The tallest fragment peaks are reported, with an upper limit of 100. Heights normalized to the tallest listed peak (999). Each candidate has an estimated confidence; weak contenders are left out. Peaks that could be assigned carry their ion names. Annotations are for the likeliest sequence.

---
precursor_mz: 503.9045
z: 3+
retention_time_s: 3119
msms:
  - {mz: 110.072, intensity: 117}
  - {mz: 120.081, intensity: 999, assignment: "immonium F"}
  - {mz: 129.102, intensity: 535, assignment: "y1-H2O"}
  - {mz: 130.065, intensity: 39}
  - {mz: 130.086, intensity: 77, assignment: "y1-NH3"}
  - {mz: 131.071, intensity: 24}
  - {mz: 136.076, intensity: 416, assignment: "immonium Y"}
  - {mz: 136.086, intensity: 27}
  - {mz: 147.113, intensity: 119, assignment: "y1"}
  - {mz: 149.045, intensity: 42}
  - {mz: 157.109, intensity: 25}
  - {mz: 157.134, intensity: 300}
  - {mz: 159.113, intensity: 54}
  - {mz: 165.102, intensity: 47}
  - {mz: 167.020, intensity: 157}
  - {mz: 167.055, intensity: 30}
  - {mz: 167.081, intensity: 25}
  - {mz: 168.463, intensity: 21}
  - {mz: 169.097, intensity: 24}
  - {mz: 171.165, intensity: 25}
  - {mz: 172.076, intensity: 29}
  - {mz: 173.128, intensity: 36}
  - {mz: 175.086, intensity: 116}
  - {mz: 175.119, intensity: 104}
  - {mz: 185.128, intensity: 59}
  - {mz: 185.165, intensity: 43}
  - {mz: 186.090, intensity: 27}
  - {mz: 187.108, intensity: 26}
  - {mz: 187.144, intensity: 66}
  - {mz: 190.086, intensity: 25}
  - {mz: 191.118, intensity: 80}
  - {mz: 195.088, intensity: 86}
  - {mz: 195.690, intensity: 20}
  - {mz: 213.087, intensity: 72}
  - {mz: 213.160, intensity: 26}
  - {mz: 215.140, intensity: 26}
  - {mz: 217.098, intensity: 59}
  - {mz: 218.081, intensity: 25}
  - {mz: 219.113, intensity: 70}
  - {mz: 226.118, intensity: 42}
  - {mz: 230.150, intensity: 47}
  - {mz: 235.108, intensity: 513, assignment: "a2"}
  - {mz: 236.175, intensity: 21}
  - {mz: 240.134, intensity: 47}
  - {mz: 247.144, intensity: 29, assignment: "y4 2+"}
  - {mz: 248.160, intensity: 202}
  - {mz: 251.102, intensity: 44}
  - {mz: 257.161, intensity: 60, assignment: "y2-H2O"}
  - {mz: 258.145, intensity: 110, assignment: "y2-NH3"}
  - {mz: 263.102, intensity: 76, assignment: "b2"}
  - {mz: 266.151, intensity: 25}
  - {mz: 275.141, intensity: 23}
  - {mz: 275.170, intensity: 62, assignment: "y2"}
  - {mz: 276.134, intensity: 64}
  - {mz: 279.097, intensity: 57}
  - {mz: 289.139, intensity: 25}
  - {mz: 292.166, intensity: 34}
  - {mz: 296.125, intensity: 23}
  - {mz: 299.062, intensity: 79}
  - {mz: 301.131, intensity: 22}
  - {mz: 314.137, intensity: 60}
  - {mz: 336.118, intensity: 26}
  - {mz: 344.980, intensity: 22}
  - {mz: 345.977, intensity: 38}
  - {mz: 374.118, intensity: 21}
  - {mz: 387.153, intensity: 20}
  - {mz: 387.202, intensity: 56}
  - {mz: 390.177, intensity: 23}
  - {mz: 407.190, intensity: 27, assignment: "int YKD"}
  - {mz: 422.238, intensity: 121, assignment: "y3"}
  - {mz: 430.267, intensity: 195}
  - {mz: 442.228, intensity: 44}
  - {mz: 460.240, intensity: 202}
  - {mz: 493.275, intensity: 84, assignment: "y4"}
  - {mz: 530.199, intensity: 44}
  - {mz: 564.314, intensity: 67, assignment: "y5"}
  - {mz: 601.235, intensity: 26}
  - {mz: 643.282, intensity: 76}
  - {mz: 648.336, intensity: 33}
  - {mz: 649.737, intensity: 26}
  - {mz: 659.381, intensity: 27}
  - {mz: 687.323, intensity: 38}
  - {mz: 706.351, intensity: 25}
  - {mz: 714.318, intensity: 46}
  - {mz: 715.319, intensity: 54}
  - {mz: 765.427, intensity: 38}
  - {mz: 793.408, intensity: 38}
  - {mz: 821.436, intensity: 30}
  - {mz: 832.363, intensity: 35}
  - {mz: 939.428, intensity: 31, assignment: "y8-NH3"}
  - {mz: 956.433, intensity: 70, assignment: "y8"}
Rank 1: DFYKDYNAAFQK (secure, 99%)
Modified residues: none
Calculated monoisotopic mass: 1508.6936 Da
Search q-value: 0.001
Stretches of unproven order: D1-F2, Y3-K4, D5-N7

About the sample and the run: The digest was prepared with trypsin. Mass spectrometer Q Exactive, fragmentation HCD.